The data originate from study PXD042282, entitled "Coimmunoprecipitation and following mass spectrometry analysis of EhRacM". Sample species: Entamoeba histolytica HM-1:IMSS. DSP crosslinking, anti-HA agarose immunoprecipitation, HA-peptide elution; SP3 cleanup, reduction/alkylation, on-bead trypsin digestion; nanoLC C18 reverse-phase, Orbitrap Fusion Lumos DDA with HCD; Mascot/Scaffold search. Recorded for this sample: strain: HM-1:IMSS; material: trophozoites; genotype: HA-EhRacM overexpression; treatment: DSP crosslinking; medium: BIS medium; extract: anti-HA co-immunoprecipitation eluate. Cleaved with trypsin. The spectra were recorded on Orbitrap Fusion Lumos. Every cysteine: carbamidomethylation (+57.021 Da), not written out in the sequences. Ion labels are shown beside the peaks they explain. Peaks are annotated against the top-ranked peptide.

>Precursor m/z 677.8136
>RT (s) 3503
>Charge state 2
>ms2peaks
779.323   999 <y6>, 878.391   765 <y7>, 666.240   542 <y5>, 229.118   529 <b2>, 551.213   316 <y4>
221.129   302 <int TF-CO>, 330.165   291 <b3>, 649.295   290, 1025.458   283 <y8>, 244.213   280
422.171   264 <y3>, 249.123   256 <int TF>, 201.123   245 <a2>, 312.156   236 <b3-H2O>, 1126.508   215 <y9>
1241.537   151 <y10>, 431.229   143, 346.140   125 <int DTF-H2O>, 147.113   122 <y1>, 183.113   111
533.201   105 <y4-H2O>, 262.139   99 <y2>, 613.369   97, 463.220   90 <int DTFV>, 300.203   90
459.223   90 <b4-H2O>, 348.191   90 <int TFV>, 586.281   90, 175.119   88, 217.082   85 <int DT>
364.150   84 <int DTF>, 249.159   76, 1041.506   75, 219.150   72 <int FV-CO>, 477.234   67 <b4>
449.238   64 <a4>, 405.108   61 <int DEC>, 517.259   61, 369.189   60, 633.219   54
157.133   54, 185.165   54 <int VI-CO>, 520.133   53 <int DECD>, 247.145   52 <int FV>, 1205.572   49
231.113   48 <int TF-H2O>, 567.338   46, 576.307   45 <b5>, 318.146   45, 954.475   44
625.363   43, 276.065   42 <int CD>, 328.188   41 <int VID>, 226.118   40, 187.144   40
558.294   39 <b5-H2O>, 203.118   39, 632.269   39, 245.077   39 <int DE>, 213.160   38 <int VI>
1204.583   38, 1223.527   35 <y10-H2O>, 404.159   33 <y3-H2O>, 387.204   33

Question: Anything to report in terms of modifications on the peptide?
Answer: No reportable modification.

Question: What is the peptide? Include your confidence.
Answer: LDTFVIDECDK - high, 99%

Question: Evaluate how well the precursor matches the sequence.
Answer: theoretical_mz=677.8134; error=+0.3 ppm.

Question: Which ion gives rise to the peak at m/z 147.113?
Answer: Ion: y1. m/z: 147.113. Corresponds to the last residue (K), charge 1+.

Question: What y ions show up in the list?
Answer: y1, y2, y3, y4, y5, y6, y7, y8, y9 and y10.